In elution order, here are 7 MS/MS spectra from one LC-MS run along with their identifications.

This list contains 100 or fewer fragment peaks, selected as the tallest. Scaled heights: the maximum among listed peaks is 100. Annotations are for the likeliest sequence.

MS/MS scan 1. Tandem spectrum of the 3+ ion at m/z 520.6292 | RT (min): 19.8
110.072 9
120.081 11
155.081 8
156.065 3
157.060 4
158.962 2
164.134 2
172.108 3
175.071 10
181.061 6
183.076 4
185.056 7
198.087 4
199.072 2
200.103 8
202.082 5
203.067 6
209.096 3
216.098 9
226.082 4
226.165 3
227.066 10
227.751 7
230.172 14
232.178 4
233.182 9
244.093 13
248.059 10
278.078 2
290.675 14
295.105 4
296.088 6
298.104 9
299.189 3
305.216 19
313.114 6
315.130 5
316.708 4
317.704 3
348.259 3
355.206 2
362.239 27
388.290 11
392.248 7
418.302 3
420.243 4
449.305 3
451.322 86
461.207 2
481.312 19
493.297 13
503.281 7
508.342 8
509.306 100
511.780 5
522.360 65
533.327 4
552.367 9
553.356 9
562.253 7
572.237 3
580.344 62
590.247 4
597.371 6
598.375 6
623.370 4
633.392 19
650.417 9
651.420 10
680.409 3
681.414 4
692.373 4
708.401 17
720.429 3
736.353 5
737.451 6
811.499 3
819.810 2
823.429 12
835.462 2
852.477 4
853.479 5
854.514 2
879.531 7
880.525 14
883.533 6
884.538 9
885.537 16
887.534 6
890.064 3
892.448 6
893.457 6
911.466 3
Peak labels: 509.306 -> b2, 451.322 -> y1, 522.360 -> y2, 580.344 -> b3, 362.239 -> b1, 481.312 -> a2, 633.392 -> y3-NH3, 305.216 -> cleaved tag, 708.401 -> b4, 244.093 -> int QD, 823.429 -> b5, 120.081 -> immonium F, 175.071 -> int DS-CO, 216.098 -> int SQ, 650.417 -> y3, 200.103 -> int AQ, 185.056 -> int DS-H2O, 203.067 -> int DS, 893.457 -> b6-H2O iso1, 892.448 -> b6-H2O, 737.451 -> y4, 315.130 -> int AQD, 852.477 -> y5, 198.087 -> int SQ-H2O, 226.165 -> y1^2, 680.409 -> a4, 172.108 -> int AQ-CO, 720.429 -> y4-NH3
Possible peptides:
  (tmtpro)-GFAQDSQAK(tmtpro)	confident, 99%
Monoisotopic mass: 1558.8601 Da; Precursor error: +3.7 ppm; From protein: C2 calcium-dependent domain-containing protein 4C (C2CD4C, Q8TF44); Taxon: Homo sapiens

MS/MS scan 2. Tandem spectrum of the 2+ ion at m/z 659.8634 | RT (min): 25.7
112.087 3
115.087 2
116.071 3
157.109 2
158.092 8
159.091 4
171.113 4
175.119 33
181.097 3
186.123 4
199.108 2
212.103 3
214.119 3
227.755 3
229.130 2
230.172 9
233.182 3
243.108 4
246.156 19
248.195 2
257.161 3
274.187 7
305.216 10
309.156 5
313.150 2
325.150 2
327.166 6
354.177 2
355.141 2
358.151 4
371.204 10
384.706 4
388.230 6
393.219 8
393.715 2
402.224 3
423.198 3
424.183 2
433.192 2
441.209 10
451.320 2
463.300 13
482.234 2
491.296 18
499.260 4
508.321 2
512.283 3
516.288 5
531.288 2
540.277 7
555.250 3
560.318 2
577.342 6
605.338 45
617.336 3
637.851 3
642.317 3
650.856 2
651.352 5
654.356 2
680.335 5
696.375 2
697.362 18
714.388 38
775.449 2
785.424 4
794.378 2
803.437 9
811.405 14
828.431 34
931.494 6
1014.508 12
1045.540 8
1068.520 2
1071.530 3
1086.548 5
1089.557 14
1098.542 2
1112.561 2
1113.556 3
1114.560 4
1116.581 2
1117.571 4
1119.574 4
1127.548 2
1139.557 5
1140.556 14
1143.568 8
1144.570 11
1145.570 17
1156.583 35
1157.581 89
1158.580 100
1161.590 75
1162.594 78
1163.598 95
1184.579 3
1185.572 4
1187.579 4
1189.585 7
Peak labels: 605.338 -> b2, 714.388 -> y6, 828.431 -> y7, 175.119 -> y1, 697.362 -> y6-NH3, 491.296 -> b1, 811.405 -> y7-NH3, 463.300 -> a1, 305.216 -> cleaved tag, 371.204 -> y3-NH3, 441.209 -> int NPTQ, 803.437 -> b4, 158.092 -> y1-NH3, 1045.540 -> b6, 274.187 -> y2, 540.277 -> int PTQNV, 388.230 -> y3, 577.342 -> a2, 931.494 -> b5, 327.166 -> int PTQ, 516.288 -> y4, 309.156 -> int PTQ-H2O, 651.352 -> parent-NH3^2, 785.424 -> b4-H2O, 159.091 -> immonium W, 499.260 -> y4-NH3, 617.336 -> y5, 257.161 -> y2-NH3, 112.087 -> immonium R-NH3, 650.856 -> parent-H2O^2, 313.150 -> int NPT, 157.109 -> y1-H2O, 696.375 -> y6-H2O
Possible peptides:
  (tmtpro)-WNPTQNVR	confident, 99%
Monoisotopic mass: 1317.7114 Da; Precursor error: +0.6 ppm

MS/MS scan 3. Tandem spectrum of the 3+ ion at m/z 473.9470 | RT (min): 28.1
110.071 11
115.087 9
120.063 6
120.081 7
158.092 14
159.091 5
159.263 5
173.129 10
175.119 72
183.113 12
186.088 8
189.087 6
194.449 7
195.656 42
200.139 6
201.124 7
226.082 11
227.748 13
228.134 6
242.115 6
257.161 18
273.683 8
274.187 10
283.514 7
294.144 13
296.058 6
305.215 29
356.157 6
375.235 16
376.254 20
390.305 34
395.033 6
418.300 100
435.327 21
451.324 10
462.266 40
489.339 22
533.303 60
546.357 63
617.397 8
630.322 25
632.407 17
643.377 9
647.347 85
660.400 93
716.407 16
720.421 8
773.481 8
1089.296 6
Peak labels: 418.300 -> b1, 660.400 -> b3, 647.347 -> y6, 175.119 -> y1, 546.357 -> b2, 533.303 -> y5, 462.266 -> y4, 390.305 -> a1, 305.215 -> cleaved tag, 630.322 -> y6-NH3, 257.161 -> y2-NH3, 632.407 -> a3, 375.235 -> y3, 158.092 -> y1-NH3, 183.113 -> int TV-H2O, 173.129 -> int TV-CO, 274.187 -> y2, 643.377 -> b3-NH3, 773.481 -> b4, 186.088 -> int NA, 201.124 -> int TV, 200.139 -> int NL-CO, 228.134 -> int NL, 189.087 -> int ST
Possible peptides:
  (tmtpro)-IQNLNASTVR	confident, 99%
Monoisotopic mass: 1418.8166 Da; Precursor error: +1.8 ppm; From protein: F-box/WD repeat-containing protein 5 (FBXW5, Q969U6); Taxon: Homo sapiens

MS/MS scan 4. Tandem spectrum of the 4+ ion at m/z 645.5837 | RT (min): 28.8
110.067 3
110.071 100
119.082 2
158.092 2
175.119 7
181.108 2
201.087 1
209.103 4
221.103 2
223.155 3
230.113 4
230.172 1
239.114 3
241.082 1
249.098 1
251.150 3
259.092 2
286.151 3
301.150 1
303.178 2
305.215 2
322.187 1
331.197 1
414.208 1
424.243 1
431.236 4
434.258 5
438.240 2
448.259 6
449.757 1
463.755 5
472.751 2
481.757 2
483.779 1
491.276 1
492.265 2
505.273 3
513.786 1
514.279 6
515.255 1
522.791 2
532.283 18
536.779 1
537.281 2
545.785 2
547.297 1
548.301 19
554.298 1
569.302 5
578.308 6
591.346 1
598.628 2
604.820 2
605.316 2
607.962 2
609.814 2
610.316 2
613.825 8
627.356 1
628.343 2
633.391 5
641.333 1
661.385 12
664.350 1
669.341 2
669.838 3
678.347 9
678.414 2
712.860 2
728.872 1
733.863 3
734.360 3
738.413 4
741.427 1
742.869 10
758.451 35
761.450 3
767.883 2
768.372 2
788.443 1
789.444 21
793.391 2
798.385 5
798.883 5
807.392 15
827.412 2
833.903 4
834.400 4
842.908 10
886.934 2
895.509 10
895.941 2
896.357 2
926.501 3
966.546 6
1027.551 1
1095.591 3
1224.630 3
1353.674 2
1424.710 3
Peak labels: 110.071 -> immonium H, 758.451 -> y6, 789.444 -> b4, 548.301 -> b2, 532.283 -> y4, 807.392 -> b11^2, 661.385 -> b3, 895.509 -> y7, 742.869 -> b10^2, 842.908 -> b12^2, 678.347 -> b9^2, 613.825 -> b8^2, 175.119 -> y1, 578.308 -> b7^2, 448.259 -> y7^2, 966.546 -> y8, 514.279 -> b6^2, 569.302 -> b7-H2O^2, 798.883 -> b11-NH3^2, 633.391 -> a3, 434.258 -> b1, 463.755 -> b5^2, 798.385 -> b11-H2O^2, 230.113 -> int TQ, 834.400 -> b12-NH3^2, 209.103 -> int AH, 833.903 -> b12-H2O^2, 431.236 -> y3, 761.450 -> a4, 239.114 -> int HT, 505.273 -> b6-H2O^2, 1424.710 -> y12, 1095.591 -> y9, 1224.630 -> y10, 734.360 -> b10-NH3^2, 733.863 -> b10-H2O^2, 926.501 -> b5, 223.155 -> int HL-CO, 669.838 -> b9-NH3^2, 286.151 -> y2-NH3, 251.150 -> int HL, 669.341 -> b9-H2O^2, 181.108 -> int AH-CO, 827.412 -> y14^2, 221.103 -> int HT-H2O, 1353.674 -> y11, 768.372 -> y13-NH3^2, 303.178 -> y2, 712.860 -> y12^2, 259.092 -> int EE, 895.941 -> y15^2, 886.934 -> y15-H2O^2, 158.092 -> y1-NH3, 605.316 -> b8-NH3^2, 767.883 -> y13-H2O^2, 607.962 -> b13^3, 305.215 -> cleaved tag, 604.820 -> b8-H2O^2, 628.343 -> y5-NH3, 322.187 -> int AHL, 741.427 -> y6-NH3, 241.082 -> int EE-H2O, 627.356 -> y5-H2O, 201.087 -> int AE, 483.779 -> y8^2, 515.255 -> y4-NH3, 1027.551 -> b6, 301.150 -> int TQA, 641.333 -> parent-NH3^4, 414.208 -> y3-NH3
Possible peptides:
  (tmtpro)-ENLQHTQAEEEAHLLTQQR	confident, 99%
Monoisotopic mass: 2578.3060 Da; Precursor error: -0.1 ppm; From protein: Serine/threonine-protein kinase TAO3 (TAOK3, Q9H2K8); Taxon: Homo sapiens

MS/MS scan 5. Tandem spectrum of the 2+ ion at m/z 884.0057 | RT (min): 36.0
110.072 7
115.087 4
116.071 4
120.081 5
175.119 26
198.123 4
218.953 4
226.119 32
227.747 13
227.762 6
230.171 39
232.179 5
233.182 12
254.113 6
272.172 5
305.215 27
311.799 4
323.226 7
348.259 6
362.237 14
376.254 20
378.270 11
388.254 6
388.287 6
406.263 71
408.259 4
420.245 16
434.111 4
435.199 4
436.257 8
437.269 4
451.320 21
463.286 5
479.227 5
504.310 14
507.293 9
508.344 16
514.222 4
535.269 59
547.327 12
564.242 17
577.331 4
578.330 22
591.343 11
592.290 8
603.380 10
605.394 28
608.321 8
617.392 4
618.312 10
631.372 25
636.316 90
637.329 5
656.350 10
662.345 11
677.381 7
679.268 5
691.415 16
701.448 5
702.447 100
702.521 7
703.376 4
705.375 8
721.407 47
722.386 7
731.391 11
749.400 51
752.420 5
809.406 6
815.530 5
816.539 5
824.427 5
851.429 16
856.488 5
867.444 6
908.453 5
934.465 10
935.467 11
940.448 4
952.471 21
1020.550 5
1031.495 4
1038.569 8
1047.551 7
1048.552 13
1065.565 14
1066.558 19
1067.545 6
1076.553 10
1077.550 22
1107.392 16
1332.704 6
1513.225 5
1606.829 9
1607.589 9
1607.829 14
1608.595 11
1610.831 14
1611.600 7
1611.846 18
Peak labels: 702.447 -> y4, 605.394 -> y3, 305.215 -> cleaved tag, 952.471 -> b6, 451.320 -> y1, 376.254 -> b1, 851.429 -> b5, 508.344 -> y2, 1065.565 -> b7, 504.310 -> b2, 591.343 -> b3, 935.467 -> b6-H2O iso1, 934.465 -> b6-H2O, 722.386 -> b4, 1047.551 -> b7-H2O, 348.259 -> a1, 815.530 -> y5
Possible peptides:
  (tmtpro)-AQSMETLPPGK(tmtpro)	confident, 99%
Monoisotopic mass: 1765.9894 Da; Precursor error: +4.2 ppm; From protein: Polypeptide N-acetylgalactosaminyltransferase 2 (GALNT2, Q10471); Taxon: Homo sapiens

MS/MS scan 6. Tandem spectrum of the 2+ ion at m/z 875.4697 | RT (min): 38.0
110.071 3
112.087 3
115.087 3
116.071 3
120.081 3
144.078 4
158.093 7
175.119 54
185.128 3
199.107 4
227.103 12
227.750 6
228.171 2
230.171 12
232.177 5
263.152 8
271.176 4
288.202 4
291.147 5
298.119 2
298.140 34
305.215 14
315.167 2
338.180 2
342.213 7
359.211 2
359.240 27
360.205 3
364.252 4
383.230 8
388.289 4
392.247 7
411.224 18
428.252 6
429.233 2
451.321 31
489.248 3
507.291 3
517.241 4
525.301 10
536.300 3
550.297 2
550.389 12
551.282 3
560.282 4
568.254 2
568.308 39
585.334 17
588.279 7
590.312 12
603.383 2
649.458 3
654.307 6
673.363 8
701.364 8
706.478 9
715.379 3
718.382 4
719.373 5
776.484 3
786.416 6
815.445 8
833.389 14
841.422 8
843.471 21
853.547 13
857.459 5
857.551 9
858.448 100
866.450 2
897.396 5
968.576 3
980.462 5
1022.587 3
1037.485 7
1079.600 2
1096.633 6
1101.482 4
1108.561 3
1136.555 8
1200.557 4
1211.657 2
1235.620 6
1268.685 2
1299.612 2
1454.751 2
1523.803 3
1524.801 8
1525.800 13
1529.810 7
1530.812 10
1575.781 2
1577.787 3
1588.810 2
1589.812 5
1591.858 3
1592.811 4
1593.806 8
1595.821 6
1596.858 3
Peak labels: 451.321 -> y1, 843.471 -> parent-CH4SO^2, 305.215 -> cleaved tag, 853.547 -> y5, 590.312 -> b3-CH4SO, 550.389 -> y2, 706.478 -> y4, 1136.555 -> b8-CH4SO, 1037.485 -> b7-CH4SO, 392.247 -> b1, 1096.633 -> y7, 654.307 -> b3, 1235.620 -> b9-CH4SO, 980.462 -> b6-CH4SO, 897.396 -> b5, 1101.482 -> b7, 364.252 -> a1, 1200.557 -> b8, 649.458 -> y3, 968.576 -> y6, 120.081 -> immonium F, 1211.657 -> y8, 1299.612 -> b9, 1079.600 -> y7-NH3
Possible peptides:
  (tmtpro)-SM(ox)DQDFGVVK(tmtpro)	probable, 90%
Monoisotopic mass: 1748.9264 Da; Precursor error: -0.9 ppm

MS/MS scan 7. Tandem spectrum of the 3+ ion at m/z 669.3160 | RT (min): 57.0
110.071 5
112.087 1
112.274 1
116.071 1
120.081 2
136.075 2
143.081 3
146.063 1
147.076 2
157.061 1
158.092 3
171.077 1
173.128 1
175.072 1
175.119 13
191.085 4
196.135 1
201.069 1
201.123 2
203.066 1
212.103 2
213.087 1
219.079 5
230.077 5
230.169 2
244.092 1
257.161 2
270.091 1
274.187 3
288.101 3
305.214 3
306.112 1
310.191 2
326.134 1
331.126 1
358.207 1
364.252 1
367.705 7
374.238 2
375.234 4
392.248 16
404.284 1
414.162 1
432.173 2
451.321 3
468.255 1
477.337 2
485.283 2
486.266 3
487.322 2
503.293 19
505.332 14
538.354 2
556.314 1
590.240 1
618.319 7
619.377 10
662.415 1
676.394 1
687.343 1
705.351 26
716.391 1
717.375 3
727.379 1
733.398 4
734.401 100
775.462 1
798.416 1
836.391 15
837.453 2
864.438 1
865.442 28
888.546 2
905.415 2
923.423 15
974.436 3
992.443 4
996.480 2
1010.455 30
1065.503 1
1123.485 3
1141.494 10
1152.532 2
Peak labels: 734.401 -> b4, 1010.455 -> y9, 865.442 -> b5, 705.351 -> y6, 503.293 -> y4, 392.248 -> b1, 923.423 -> y8, 836.391 -> y7, 505.332 -> b2, 175.119 -> y1, 1141.494 -> y10, 619.377 -> b3, 618.319 -> y5, 219.079 -> int MS, 230.077 -> int ND, 191.085 -> int MS-CO, 992.443 -> y9-H2O, 375.234 -> y3, 274.187 -> y2, 486.266 -> y4-NH3, 305.214 -> cleaved tag, 717.375 -> b4-NH3, 158.092 -> y1-NH3, 288.101 -> int MSS-H2O, 1123.485 -> y10-H2O, 485.283 -> y4-H2O, 996.480 -> b6, 257.161 -> y2-NH3, 1152.532 -> b8-H2O, 905.415 -> y8-H2O, 147.076 -> int SS-CO, 432.173 -> int SDQT, 487.322 -> b2-H2O, 477.337 -> a2, 201.123 -> int TV, 175.072 -> int SS, 201.069 -> int MS-H2O, 173.128 -> int TV-CO, 687.343 -> y6-H2O, 716.391 -> b4-H2O, 331.126 -> int SDQ, 358.207 -> y3-NH3, 157.061 -> int SS-H2O, 1065.503 -> b7-H2O, 306.112 -> int MSS, 244.092 -> int DQ, 203.066 -> int SD, 364.252 -> a1, 112.087 -> immonium R-NH3
Possible peptides:
  (tmtpro)-SINDMMSSMSDQTVR	confident, 99%
Monoisotopic mass: 2004.9239 Da; Precursor error: +1.1 ppm; From protein: Dedicator of cytokinesis protein 1 (DOCK1, Q14185); Taxon: Homo sapiens

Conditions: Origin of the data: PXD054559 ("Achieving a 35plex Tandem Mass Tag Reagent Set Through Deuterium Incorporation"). Sampled organism(s): Homo sapiens. The protein sample was treated with trypsin for digestion. The spectra were recorded with HCD fragmentation.